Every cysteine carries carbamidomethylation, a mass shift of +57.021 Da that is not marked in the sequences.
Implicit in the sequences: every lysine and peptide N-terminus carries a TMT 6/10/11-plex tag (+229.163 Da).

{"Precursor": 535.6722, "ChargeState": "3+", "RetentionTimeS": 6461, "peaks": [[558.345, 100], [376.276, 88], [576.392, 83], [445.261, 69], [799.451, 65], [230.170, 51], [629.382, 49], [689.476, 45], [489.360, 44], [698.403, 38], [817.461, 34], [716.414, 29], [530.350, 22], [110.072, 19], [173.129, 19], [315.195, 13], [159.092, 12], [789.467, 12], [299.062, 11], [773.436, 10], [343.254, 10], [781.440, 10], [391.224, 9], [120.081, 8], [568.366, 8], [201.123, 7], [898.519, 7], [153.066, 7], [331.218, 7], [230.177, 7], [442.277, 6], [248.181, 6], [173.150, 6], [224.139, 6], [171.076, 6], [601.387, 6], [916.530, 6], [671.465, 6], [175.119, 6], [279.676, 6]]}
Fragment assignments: y1 +K at 376.276 | y2 +L at 489.360 | y3 +S at 576.392 | y4 +L at 689.476 | b1 +T at 331.218 | b2 +N at 445.261 | b3 +L at 558.345 | b4 +A at 629.382 | b5 +S at 716.414 | b6 +T at 817.461 | b7 +V at 916.530 | y4-H2O at 671.465 | b5-H2O at 698.403 | b6-H2O at 799.451 | b7-H2O at 898.519 | a3 at 530.350 | a4 at 601.387 | a6 at 789.467 | TV-CO internal at 173.129 | TV internal at 201.123 | intact tag at 230.170
Ranking:
* TNLASTVLSLK (99%)
PTMs: only the fixed ones; Elemental formula: C66[13C]8H131N15[15N]2O21; Cleavages seen: 10 of 10; Taxon: Homo sapiens; Precursor neutral mass: 1603.995 Da

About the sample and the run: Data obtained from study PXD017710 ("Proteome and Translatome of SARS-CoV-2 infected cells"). The sample was prepared from Homo sapiens. Protease: trypsin. Recorded with HCD fragmentation (instrument: Q Exactive HF).